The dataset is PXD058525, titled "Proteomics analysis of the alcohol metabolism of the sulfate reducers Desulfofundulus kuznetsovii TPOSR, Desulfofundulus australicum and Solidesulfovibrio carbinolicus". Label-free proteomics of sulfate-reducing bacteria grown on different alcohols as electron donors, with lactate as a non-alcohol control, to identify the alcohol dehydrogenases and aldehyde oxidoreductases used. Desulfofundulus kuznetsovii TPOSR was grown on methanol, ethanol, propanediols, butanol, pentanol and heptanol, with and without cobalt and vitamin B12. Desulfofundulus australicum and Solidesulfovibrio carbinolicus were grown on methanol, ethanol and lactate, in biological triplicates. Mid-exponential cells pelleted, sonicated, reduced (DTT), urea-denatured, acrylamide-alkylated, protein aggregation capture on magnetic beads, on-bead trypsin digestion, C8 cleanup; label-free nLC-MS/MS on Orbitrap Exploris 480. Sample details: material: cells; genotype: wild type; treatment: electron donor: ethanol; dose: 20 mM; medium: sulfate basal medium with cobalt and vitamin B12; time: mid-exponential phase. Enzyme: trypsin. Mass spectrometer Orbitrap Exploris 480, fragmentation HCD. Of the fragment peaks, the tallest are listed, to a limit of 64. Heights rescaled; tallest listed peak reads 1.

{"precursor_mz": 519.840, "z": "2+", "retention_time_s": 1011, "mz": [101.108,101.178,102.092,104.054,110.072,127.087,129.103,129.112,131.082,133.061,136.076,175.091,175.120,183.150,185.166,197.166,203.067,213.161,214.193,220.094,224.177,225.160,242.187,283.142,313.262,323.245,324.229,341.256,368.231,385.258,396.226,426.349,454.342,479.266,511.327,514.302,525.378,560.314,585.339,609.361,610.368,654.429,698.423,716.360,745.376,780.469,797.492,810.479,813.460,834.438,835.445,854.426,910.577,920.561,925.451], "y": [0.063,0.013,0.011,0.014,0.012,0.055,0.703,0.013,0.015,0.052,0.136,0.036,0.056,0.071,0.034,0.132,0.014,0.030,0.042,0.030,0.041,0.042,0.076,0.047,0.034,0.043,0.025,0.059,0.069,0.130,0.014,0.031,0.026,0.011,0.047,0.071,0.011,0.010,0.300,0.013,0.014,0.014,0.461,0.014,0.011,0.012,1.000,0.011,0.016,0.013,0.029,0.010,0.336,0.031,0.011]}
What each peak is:
| m/z | ion |
|---|---|
| 797.492 | y7 |
| 698.423 | y6 |
| 910.577 | y8 |
| 585.339 | y5 |
| 385.258 | y3 |
| 242.187 | b2 |
| 514.302 | y4 |
| 368.231 | y3-NH3 |
| 101.108 | a1 |
| 341.256 | b3 |
| 175.120 | y1 |
| 511.327 | prec-NH3++ |
| 323.245 | b3-H2O |
| 225.160 | b2-NH3 |
| 214.193 | a2 |
| 224.177 | b2-H2O |
| 313.262 | a3 |
| 185.166 | internal IV-CO |
| 426.349 | a4 |
| 213.161 | internal IV |
| 454.342 | b4 |
| 324.229 | b3-NH3 |
| 129.112 | immonium R |
| 780.469 | y7-NH3 |
| 525.378 | b5 |
Peptide candidates: {"KIVLAEPIR": 0.99}
Molecular formula: C48H87N13O12
Monoisotopic mass: 1037.6597 Da
Explained intensity: 66%
Backbone bonds with an ion: 7 of 8
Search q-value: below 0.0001